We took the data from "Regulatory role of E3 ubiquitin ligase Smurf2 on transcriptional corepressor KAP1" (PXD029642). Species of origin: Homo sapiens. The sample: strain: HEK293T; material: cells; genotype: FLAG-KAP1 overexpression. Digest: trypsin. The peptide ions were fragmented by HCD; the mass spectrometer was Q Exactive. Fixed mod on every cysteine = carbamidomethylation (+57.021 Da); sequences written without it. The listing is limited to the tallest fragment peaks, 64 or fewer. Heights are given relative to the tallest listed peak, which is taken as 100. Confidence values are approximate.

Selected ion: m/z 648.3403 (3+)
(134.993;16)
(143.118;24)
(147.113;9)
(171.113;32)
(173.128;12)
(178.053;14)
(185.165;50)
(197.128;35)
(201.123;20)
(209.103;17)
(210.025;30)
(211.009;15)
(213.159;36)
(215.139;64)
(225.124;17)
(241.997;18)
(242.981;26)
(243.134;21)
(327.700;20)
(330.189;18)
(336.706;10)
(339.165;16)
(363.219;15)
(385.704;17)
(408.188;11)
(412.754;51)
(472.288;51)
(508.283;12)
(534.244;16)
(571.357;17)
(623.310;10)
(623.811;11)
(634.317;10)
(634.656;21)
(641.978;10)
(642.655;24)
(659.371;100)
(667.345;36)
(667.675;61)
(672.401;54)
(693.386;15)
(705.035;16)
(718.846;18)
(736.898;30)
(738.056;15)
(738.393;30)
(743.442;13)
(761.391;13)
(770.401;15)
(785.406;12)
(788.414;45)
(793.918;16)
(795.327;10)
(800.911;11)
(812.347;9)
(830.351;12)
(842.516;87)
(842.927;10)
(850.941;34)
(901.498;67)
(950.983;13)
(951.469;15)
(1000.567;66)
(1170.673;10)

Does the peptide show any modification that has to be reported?
No, none.

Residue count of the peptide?
It contains 18 residues.

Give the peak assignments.
147.113 [y1], 659.371 [y6], 330.189 [y6^2+], 788.414 [y7], 901.498 [y8], 1000.567 [y9], 1170.673 [y11], 693.386 [y13^2+], 736.898 [y14^2+], 793.918 [y15^2+], 850.941 [y16^2+], 243.134 [b2], 201.123 [y2-NH3], 770.401 [y7-H2O], 385.704 [y7-H2O^2+], 785.406 [y15-NH3^2+], 225.124 [b2-H2O], 339.165 [b3-H2O], 812.347 [b8-H2O], 215.139 [a2]

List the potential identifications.
ELNNSTNGIVIEPSEKAK
Posterior probability: 99%